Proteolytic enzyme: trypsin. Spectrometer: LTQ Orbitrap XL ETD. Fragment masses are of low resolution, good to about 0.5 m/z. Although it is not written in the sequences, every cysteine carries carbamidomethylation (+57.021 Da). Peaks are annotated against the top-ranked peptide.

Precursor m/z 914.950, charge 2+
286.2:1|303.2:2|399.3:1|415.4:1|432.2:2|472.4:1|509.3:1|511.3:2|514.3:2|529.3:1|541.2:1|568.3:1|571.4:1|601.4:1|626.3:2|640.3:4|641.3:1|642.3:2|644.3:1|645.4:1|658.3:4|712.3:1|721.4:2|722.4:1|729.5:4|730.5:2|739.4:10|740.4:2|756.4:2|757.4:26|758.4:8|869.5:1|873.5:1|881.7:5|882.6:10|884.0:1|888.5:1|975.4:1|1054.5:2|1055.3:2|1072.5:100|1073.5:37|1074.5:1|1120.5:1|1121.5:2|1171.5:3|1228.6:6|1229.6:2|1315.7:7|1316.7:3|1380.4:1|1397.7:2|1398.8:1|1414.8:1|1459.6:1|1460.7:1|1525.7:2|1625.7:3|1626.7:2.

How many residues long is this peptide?
The peptide has 18 residues.

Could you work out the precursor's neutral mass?
Taking the proton mass 1.00728 off the m/z and then multiplying by 2 gives 1827.885 Da.

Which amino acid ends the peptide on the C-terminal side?
Lysine, symbol K.

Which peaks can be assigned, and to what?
{"y4": 432.2, "b7-H2O": 640.3, "b7-H2O+i": 641.3, "b7": 658.3, "a8": 729.5, "b8-H2O": 739.4, "b8": 757.4, "b8+i": 758.4, "y10": 1072.5, "y10+i": 1073.5, "y11": 1171.5, "y12": 1228.6, "y12+i": 1229.6, "y13": 1315.7, "y13+i": 1316.7, "b16": 1625.7, "b16+i": 1626.7}

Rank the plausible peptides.
1) DIGEVSGVPSNENVDIGK: 99%